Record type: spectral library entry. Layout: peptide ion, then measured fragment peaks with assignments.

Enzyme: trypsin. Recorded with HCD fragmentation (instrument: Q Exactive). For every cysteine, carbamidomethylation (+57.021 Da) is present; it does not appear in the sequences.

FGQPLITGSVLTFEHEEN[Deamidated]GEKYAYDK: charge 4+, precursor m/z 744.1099
-----
211.144 Th / 100
205.097 Th / 30 b2+
333.155 Th / 29 b3+
222.123 Th / 26
804.402 Th / 20
324.228 Th / 19 int PLI
425.203 Th / 17 y3+
262.139 Th / 17 y2+
1016.556 Th / 16
973.460 Th / 16 y8+
903.474 Th / 15
659.304 Th / 15 y5+
215.139 Th / 15
1159.522 Th / 14 y20++
359.119 Th / 14
496.240 Th / 14 y4+
931.400 Th / 14 y15++ 13C
327.166 Th / 12
341.109 Th / 12
226.118 Th / 11
221.128 Th / 11
987.442 Th / 10 y16++
246.108 Th / 9 int TGS
227.175 Th / 9
1217.555 Th / 9
691.319 Th / 9
228.098 Th / 8 int TGS-H2O
1088.486 Th / 8 y9+
1060.539 Th / 8
267.108 Th / 8
426.199 Th / 8
213.159 Th / 8
1109.001 Th / 8 y19++
305.161 Th / 8 a3+
407.264 Th / 8
1216.071 Th / 7 y21++
930.897 Th / 7 y15++
226.082 Th / 7
249.123 Th / 7
880.875 Th / 7
-----
Certainty: near certain, 98%

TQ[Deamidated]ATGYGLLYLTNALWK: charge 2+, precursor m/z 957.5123
-----
231.097 Th / 100 b2+
136.076 Th / 52 imm Y
203.102 Th / 49 a2+
1008.559 Th / 42 y8+
1292.749 Th / 34 y11+ 13C
302.134 Th / 34 b3+
732.414 Th / 32 y6+
1121.643 Th / 28 y9+
1291.749 Th / 26 y11+
575.302 Th / 19
284.124 Th / 18 b3-H2O+
473.223 Th / 16
159.091 Th / 16 imm W
227.102 Th / 16
846.500 Th / 14 y7+ 13C
845.494 Th / 14 y7+
147.113 Th / 14 y1+
586.309 Th / 13
173.092 Th / 13 int AT
502.324 Th / 13
1512.842 Th / 13 y13+ 13C
631.364 Th / 12 y5+
442.193 Th / 12 b5-H2O+
201.123 Th / 12
662.276 Th / 11 b7-H2O+
185.092 Th / 11
360.139 Th / 11
197.128 Th / 10 int LT-H2O
212.103 Th / 10
215.139 Th / 9 int LT
749.369 Th / 9
155.081 Th / 9 int AT-H2O
171.113 Th / 9 int GL
175.119 Th / 9
260.197 Th / 9
168.065 Th / 9
379.161 Th / 9
243.133 Th / 9
1234.730 Th / 8 y10+
1511.841 Th / 8 y13+
-----
Certainty: near certain, 98%